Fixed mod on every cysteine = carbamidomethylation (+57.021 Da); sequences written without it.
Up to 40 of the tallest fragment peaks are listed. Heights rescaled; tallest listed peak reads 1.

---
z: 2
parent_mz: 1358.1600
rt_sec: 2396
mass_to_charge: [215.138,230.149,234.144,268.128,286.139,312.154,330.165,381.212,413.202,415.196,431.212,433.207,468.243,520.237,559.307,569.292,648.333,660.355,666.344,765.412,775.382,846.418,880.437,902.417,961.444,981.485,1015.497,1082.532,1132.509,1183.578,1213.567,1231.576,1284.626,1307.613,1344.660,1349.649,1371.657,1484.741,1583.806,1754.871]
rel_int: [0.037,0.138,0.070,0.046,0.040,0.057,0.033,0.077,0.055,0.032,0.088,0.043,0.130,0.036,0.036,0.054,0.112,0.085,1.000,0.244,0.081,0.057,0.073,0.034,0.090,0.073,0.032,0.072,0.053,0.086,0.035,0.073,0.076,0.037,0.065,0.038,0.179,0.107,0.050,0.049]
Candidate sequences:
- N(deam)TITKTDADGNVISTTTTDVPTSFSK (98%)
Formula: C114H187N29O47 | Theoretical neutral mass: 2714.3134 Da | Mass error: -2.9 ppm | Explained intensity: 96% | Protein match: Porin (Fjoh_1779, A5FJ03)
Assignments: y2 at 234.144, y3 at 381.212, y4 at 468.243, y5 at 569.292, y6 at 666.344, y7 at 765.412, y8 at 880.437, y9 at 981.485, y10 at 1082.532, y11 at 1183.578, y12 at 1284.626, y13 at 1371.657, y14 at 1484.741, y15 at 1583.806, y17 at 1754.871, b3 at 330.165, b4 at 431.212, b5 at 559.307, b6 at 660.355, b7 at 775.382, b8 at 846.418, b9 at 961.444, b11 at 1132.509, b12 at 1231.576, b13 at 1344.660, y6-H2O at 648.333, b3-H2O at 312.154, b4-H2O at 413.202, b12-H2O at 1213.567, parent-NH3^2+ at 1349.649, internal TI at 215.138, internal TK at 230.149, internal PTS-H2O at 268.128, internal PTS at 286.139, internal PTSF at 433.207, internal PTSFS at 520.237

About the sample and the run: Taxonomy: Flavobacterium johnsoniae UW101. Sample conditions: strain: UW101; extract: SDS-PAGE gel bands, trypsin digest. Enzyme: trypsin. MS instrument: Orbitrap Fusion Lumos.